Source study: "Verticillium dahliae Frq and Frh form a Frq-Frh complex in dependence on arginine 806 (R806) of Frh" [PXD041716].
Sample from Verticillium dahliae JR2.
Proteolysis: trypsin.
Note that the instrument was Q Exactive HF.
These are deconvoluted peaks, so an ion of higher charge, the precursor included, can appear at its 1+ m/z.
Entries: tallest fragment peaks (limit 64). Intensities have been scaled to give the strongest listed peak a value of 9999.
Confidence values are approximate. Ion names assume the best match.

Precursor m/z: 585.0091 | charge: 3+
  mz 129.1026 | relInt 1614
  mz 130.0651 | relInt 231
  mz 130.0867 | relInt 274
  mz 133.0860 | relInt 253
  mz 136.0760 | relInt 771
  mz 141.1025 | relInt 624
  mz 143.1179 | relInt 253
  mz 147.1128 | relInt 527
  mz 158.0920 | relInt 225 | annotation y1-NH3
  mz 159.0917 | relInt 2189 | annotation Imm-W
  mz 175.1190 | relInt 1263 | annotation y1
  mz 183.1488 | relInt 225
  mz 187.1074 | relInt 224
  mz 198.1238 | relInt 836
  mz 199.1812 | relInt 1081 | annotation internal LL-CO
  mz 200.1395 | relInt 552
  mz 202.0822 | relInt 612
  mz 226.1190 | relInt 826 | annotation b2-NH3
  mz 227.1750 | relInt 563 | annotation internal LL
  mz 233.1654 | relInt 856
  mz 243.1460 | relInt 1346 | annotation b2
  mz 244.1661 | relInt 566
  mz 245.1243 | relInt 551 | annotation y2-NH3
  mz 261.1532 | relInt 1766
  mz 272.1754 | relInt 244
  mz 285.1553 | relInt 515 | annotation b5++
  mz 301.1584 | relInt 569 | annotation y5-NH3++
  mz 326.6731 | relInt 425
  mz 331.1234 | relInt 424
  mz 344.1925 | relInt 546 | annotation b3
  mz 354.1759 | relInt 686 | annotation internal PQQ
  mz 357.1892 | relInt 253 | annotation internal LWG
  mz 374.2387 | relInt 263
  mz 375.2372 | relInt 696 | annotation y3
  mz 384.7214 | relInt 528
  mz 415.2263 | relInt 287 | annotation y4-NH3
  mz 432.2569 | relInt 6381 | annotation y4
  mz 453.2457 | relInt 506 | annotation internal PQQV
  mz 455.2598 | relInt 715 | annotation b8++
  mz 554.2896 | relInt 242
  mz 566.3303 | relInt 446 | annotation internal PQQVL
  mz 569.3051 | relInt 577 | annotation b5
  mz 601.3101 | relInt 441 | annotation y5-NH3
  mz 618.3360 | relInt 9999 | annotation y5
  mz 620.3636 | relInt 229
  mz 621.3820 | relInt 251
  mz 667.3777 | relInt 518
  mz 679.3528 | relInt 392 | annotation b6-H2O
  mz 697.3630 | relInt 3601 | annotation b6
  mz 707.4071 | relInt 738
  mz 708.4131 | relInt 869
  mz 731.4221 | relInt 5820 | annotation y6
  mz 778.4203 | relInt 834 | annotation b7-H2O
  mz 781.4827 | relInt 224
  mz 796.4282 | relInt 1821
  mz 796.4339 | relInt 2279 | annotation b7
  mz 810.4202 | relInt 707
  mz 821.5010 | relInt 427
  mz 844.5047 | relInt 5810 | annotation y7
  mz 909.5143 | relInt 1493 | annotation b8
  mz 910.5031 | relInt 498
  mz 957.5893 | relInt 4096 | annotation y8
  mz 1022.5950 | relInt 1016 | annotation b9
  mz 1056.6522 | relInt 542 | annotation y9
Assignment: [+57.0215]-GKTPQQVLLLWGLSR (prob. 0.55); else GK[+57.0215]TPQQVLLLWGLSR (prob. 0.15)
Positional isomers that this scan does not fully resolve.
Measured neutral mass: 1752.005 Da